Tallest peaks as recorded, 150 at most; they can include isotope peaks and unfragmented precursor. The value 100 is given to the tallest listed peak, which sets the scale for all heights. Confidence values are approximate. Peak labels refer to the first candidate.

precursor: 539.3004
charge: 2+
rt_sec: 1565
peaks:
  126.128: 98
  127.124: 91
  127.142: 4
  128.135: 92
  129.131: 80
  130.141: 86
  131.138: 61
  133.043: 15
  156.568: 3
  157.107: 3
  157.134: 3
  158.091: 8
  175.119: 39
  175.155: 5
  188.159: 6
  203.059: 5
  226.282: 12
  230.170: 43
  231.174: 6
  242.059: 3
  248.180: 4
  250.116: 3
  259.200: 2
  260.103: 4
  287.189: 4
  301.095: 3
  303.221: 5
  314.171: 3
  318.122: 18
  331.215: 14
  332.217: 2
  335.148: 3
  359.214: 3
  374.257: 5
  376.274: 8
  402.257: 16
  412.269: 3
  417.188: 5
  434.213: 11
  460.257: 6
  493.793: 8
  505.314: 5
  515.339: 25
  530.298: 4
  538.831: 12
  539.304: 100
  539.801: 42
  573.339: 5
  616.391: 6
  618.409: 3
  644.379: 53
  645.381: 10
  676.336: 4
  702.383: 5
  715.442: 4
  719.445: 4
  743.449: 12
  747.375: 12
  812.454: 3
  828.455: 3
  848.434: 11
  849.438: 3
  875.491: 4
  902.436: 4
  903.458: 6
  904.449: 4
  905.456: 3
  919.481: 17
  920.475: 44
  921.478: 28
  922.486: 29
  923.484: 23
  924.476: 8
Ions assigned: y1 175.119, y2 335.148, y3 434.213, y5 676.336, y6 747.375, b1 331.215, b2 402.257, b3 515.339, b4 644.379, b5 743.449, y1-H2O 157.107, y1-NH3 158.091, y2-NH3 318.122, y3-NH3 417.188, a1 303.221, a2 374.257, precursor-H2O 2+ 530.298, internal VC[Carbamidomethyl] 260.103, internal ALE 314.171, immonium C(cam) 133.043, whole tag 230.170, tag reporter 126.128, tag reporter 127.124, tag reporter 128.135, tag reporter 129.131, tag reporter 130.141, tag reporter 131.138, whole tag isotope 231.174, b1 isotope 332.217, b4 isotope 645.381
Sequence: [TMT6plex]-TALEVC[Carbamidomethyl]R
Probability correct: 0.99
Alternative assignments: none
Modified residues: a TMT 6/10/11-plex tag on the N-terminus and carbamidomethylation on C6
Molecular formula: C42[13C]4H81N12[15N]O14S
Monoisotopic mass: 1076.5851 Da
Matched intensity: 64%
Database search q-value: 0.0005
Order not shown by the fragments: none

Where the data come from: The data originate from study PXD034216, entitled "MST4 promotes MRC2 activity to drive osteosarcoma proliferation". The sample derives from Homo sapiens. Conditions of this sample: strain: SaOS-2; material: osteosarcoma cells; tmt mix: MST4 overexpression and empty vector control, three replicates each. Digest: trypsin. The peptide ions were fragmented by HCD; the mass spectrometer was Orbitrap Fusion.